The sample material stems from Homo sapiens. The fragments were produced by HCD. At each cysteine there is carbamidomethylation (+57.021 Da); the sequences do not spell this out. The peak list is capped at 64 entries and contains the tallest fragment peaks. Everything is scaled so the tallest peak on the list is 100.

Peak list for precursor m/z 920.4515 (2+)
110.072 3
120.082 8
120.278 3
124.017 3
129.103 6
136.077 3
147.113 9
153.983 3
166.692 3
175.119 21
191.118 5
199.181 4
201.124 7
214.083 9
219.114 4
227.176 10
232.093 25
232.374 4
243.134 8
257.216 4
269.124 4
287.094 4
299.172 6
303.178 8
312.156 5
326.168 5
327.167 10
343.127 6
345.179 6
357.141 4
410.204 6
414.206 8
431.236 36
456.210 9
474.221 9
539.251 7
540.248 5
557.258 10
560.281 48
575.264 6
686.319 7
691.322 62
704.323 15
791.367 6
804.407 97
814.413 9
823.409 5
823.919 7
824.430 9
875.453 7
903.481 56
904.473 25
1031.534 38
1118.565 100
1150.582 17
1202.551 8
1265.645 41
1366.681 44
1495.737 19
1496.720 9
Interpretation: SGSLETFSQVLMEQQR
Confidence: confident
Modified residues: none | Mass error: +2.8 ppm | Share of listed intensity explained: 76% | Bonds covered: 13 of 15 | From protein: Protein DDI1 homolog 1 (DDI1, Q8WTU0) | Taxon: Homo sapiens
Peak annotations:
110.072 3 ?
120.082 8 Imm-F
120.278 3 ?
124.017 3 ?
129.103 6 ?
136.077 3 ?
147.113 9 ?
153.983 3 ?
166.692 3 ?
175.119 21 y1+
191.118 5 ?
199.181 4 ?
201.124 7 int SL
214.083 9 b3-H2O+
219.114 4 ?
227.176 10 ?
232.093 25 b3+
232.374 4 ?
243.134 8 int LE
257.216 4 ?
269.124 4 ?
287.094 4 ?
299.172 6 ?
303.178 8 y2+
312.156 5 ?
326.168 5 ?
327.167 10 b4-H2O+
343.127 6 ?
345.179 6 b4+
357.141 4 ?
410.204 6 ?
414.206 8 y3-NH3+
431.236 36 y3+
456.210 9 b5-H2O+
474.221 9 b5+
539.251 7 ?
540.248 5 ?
557.258 10 b6-H2O+
560.281 48 y4+
575.264 6 b6+
686.319 7 ?
691.322 62 y5+
704.323 15 b7-H2O+
791.367 6 b8-H2O+
804.407 97 y6+
814.413 9 ?
823.409 5 ?
823.919 7 ?
824.430 9 ?
875.453 7 ?
903.481 56 y7+
904.473 25 ?
1031.534 38 y8+
1118.565 100 y9+
1150.582 17 ?
1202.551 8 ?
1265.645 41 y10+
1366.681 44 y11+
1495.737 19 y12+
1496.720 9 ?